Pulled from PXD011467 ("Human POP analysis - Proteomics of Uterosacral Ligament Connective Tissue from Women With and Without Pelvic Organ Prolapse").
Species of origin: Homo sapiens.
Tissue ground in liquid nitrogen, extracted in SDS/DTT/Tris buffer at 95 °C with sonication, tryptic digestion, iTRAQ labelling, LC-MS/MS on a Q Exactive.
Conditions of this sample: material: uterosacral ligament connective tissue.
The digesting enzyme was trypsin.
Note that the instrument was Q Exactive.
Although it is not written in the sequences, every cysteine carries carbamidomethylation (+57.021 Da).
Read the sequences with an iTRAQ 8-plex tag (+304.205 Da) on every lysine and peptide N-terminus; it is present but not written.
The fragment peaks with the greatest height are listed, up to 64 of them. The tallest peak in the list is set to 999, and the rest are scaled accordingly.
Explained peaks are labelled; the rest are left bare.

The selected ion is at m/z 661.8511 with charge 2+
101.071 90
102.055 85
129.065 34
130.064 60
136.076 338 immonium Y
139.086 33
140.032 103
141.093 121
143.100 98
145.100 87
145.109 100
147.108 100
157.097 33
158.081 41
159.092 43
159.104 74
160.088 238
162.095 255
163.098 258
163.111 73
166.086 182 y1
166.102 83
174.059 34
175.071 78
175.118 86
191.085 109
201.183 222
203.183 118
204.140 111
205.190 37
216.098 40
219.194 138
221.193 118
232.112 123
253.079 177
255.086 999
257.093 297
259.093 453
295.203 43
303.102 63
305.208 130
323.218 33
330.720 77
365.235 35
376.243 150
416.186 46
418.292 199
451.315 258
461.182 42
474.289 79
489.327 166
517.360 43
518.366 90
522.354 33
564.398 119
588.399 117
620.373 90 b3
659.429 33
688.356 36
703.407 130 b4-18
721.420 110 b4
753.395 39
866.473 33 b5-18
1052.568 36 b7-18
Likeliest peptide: AIMTYVSSF
Est. probability: 90%
PTMs: only the fixed ones; Elemental formula: C54[13C]7H95N12[15N]O17S; Error: -1.4 ppm; Share of listed intensity explained: 12%; Neutral mass: 1321.688 Da; Order not shown by the fragments: A1-M3, Y5-S8